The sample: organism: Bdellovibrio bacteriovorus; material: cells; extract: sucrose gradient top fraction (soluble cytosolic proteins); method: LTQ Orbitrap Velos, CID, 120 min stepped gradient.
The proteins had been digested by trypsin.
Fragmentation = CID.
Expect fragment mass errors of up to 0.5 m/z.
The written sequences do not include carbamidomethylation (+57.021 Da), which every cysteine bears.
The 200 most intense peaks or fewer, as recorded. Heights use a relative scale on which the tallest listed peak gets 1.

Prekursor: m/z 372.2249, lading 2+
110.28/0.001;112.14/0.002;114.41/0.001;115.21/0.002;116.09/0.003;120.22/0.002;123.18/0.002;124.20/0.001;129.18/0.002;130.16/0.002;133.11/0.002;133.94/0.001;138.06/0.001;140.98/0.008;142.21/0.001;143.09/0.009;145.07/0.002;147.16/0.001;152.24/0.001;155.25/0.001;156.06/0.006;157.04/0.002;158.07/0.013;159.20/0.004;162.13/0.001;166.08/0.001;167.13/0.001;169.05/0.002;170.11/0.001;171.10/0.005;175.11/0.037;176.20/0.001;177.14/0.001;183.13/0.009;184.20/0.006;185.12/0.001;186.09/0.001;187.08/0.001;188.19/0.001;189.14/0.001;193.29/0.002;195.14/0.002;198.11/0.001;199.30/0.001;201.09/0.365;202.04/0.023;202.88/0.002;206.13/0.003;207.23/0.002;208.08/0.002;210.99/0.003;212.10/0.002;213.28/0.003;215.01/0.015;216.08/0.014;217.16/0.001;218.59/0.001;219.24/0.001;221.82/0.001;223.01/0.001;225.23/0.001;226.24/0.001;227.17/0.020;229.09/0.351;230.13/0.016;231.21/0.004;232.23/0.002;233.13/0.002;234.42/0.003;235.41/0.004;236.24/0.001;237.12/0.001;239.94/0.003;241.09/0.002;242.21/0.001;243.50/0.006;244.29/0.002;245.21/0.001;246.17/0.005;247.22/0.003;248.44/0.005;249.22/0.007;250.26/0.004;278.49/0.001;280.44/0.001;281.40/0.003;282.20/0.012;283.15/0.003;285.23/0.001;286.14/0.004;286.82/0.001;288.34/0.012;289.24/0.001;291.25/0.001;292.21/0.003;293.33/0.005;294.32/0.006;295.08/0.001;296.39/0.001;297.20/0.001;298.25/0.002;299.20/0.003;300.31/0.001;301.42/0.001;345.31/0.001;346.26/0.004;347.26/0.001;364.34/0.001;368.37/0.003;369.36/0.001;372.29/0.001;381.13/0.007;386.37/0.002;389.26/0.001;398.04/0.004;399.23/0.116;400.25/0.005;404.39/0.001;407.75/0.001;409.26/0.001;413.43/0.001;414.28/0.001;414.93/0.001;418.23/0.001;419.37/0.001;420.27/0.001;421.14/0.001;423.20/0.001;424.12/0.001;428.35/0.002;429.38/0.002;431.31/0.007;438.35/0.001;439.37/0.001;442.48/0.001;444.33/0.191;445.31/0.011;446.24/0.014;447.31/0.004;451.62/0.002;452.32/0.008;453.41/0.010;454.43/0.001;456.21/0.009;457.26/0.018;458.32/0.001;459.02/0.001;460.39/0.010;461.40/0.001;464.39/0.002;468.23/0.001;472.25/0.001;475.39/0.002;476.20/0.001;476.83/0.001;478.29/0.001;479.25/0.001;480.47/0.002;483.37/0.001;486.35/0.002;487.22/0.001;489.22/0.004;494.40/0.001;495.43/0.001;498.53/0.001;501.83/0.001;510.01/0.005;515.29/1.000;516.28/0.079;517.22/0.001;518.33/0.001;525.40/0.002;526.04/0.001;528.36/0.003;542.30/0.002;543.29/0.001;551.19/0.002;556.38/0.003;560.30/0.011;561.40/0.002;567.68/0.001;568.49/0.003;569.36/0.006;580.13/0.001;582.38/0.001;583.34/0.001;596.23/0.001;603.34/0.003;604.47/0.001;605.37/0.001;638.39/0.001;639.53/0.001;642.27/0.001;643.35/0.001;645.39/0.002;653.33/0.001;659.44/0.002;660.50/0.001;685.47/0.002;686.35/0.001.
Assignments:
| m/z | ion |
|---|---|
| 175.11 | y1 +R |
| 444.33 | y4 +VGI |
| 515.29 | y5 +A |
| 229.09 | b2 +DI |
| 399.23 | b4 +AV |
| 201.09 | a2 |
| 400.25 | b4 M+1 |
| 445.31 | y4 M+1 |
| 516.28 | y5 M+1 |
Proposed peptides:
1) DIAVGIR (confidence 0.99)
Modifications: none
Elemental formula: C32H58N10O10
Theoretical neutral mass: 742.4337 Da
Matched intensity: 80%
Backbone bonds with an ion: 4 of 6
Source protein: Putative Ni,Fe-hydrogenase I cytochrome b subunit (Bd1410, Q6MN52)
Position in protein: 66-72